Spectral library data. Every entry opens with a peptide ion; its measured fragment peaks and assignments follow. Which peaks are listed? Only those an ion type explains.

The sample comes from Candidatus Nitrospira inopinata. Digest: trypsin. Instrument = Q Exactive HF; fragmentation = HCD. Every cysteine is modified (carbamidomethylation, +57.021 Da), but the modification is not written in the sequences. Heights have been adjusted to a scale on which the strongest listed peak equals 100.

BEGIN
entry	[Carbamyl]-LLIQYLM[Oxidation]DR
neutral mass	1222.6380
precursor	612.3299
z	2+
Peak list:
86.0972:100 <imm L/I>, 101.0716:9 <imm Q>, 104.0535:8 <imm M>, 129.1025:28 <a1>, 136.0760:14 <imm Y>,
157.0974:58 <b1>, 175.1192:40 <y1>, 270.1816:66 <b2>, 383.2668:8 <b3>, 412.1925:11 <y6-H2O 2+>,
550.2663:12 <y4>, 649.3306:17 <y5-CH4SO>, 713.3295:28 <y5>, 777.3887:27 <y6-CH4SO>, 824.3631:10 <y6-NH3>,
841.3878:33 <y6>, 890.4741:14 <y7-CH4SO>, 954.4754:16 <y7>
END
ID confidence: 0.90

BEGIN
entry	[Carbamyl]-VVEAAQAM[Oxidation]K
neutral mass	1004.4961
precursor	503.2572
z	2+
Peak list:
72.0816:85 <imm V>, 84.0452:7 <imm E-H2O>, 84.0816:13 <imm K-NH3>, 101.0716:7 <imm Q>, 102.0557:11 <imm E>,
104.0535:26 <imm M>, 115.0871:81 <a1>, 129.1027:9 <y1-H2O>, 143.0818:100 <b1>, 147.1128:8 <y1>,
200.1034:7 <int AQ>, 201.1236:12 <int VE-CO>, 229.1188:22 <int VE>, 242.1501:31 <b2>, 271.1400:7 <int AAQ>,
294.1488:14 <y2>, 301.1888:7 <y3-CH4SO>, 365.1859:21 <y3>, 371.1931:15 <b3>, 442.2290:8 <b4>,
476.2181:6 <y4-NH3>, 493.2440:9 <y4>, 500.2841:12 <y5-CH4SO>, 564.2831:21 <y5>, 571.3210:22 <y6-CH4SO>,
635.3190:34 <y6>, 700.3634:30 <y7-CH4SO>, 746.3495:5 <y7-H2O>, 764.3626:34 <y7>, 799.4326:16 <y8-CH4SO>,
863.4319:14 <y8>
END
ID confidence: 0.90

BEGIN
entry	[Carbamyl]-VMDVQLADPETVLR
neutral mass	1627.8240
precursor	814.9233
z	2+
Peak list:
115.0871:16 <a1>, 143.0818:32 <b1>, 175.1193:29 <y1>, 185.1652:9 <int VL-CO>, 201.1242:4 <int TV>,
213.1604:4 <int VL>, 228.1351:9 <int VQ>, 247.0752:10 <int MD>, 274.1226:10 <b2>, 288.2035:6 <y2>,
343.1619:6 <int DVQ>, 346.1436:17 <int MDV>, 389.1497:47 <b3>, 460.2248:5 <a4>, 474.2032:5 <int MDVQ>,
488.2183:24 <b4>, 488.3201:6 <y4>, 714.4155:100 <y6>, 829.4414:18 <y7>, 900.4792:33 <y8>,
1013.5654:23 <y9>, 1124.6013:7 <y10-NH3>, 1141.6207:20 <y10>, 1355.7297:4 <y12>
END
ID confidence: 0.90